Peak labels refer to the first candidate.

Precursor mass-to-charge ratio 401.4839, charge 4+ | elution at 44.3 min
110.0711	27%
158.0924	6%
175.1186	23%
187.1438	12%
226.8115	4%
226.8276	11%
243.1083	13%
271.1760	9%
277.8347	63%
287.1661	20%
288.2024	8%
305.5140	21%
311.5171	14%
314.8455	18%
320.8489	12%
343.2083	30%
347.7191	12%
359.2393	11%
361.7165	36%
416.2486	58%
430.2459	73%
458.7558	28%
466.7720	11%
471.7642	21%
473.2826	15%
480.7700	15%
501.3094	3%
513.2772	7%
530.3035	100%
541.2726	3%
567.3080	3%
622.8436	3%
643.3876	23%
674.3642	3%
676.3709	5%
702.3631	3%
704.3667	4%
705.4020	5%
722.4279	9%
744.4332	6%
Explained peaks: 175.1186 is y1 +R; 288.2024 is y2 +L; 359.2393 is y3 +A; 473.2826 is y4 +N; 530.3035 is y5 +G; 643.3876 is y6 +L; 744.4332 is y7 +T; 722.4279 is b4; 361.7165 is b4^2; 430.2459 is b5^2 +H; 287.1661 is b5^3; 480.7700 is b6^2 +T; 320.8489 is b6^3; 622.8436 is b9^2 +LGN; 158.0924 is y1-NH3; 271.1760 is y2-NH3; 513.2772 is y5-NH3; 501.3094 is b2-NH3; 705.4020 is b4-NH3; 471.7642 is b6-H2O^2; 243.1083 is internal GNA; 110.0711 is immonium H
Peptide matches:
- (tmtpro)-RGFGHTLGNALR	99%
Mods: a TMTpro tag on the N-terminus
Chemical formula: C64[13C]7H116N22[15N]2O18
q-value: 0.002
Peptide ends: one end was not made by the enzyme
Stretches of unproven order: R1-G4

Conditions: Protein cleavage by trypsin. Data were collected on Orbitrap Fusion Lumos.